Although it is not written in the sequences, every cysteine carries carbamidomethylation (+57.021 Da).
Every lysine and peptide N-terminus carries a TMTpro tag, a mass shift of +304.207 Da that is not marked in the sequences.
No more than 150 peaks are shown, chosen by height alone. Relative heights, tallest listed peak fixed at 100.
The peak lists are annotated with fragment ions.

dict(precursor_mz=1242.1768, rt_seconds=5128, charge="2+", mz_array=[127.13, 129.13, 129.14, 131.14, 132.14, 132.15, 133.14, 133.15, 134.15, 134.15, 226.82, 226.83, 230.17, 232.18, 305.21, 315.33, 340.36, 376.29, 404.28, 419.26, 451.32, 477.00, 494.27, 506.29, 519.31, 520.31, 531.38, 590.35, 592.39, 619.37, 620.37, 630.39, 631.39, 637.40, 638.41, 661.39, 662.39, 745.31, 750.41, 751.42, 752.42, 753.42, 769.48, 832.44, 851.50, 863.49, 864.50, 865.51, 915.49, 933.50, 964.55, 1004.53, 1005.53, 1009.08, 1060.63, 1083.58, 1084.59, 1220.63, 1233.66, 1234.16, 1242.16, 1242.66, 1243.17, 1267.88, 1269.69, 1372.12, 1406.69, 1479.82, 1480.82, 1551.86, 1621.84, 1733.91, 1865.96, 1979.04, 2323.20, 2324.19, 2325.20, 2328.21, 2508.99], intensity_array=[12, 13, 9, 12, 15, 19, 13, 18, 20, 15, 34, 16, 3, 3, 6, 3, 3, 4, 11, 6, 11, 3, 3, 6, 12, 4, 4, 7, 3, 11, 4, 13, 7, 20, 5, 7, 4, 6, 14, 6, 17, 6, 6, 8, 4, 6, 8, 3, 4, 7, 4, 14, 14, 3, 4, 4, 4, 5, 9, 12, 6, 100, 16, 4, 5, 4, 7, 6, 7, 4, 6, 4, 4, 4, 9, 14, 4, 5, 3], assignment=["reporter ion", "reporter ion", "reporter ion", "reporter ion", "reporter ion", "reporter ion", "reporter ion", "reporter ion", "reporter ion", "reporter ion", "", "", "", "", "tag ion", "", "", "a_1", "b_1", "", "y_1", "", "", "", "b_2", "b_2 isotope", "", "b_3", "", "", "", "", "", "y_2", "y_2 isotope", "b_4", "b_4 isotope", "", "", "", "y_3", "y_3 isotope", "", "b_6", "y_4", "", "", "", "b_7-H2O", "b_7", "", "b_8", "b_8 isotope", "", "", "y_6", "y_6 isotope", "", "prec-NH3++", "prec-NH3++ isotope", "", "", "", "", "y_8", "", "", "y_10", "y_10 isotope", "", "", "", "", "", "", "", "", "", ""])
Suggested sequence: VDAAGNTAPLSVMTVDWK
ID confidence: 99%
Modified residues: only the fixed ones; Molecular formula: C98[13C]14H181N23[15N]4O33S; Monoisotopic mass: 2482.3387 Da; Precursor mass error: +0.1 ppm; Bonds covered: 13 of 17; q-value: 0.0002; Organism: Bdellovibrio bacteriovorus

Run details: This one is from Bdellovibrio bacteriovorus HD100. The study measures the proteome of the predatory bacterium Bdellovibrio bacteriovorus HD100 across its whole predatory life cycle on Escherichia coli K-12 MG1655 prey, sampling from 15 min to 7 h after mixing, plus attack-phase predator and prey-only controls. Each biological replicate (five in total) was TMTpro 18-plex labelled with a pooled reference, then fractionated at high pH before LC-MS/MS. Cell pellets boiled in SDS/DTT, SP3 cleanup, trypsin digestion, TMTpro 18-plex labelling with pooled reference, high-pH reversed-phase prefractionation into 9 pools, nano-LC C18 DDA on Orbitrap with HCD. Sample conditions: strain: HD100 and K-12 MG1655; material: cell pellet; genotype: wild type; medium: Ca/HEPES buffer. The proteins had been digested by trypsin. Acquisition instrument: Orbitrap Fusion Lumos.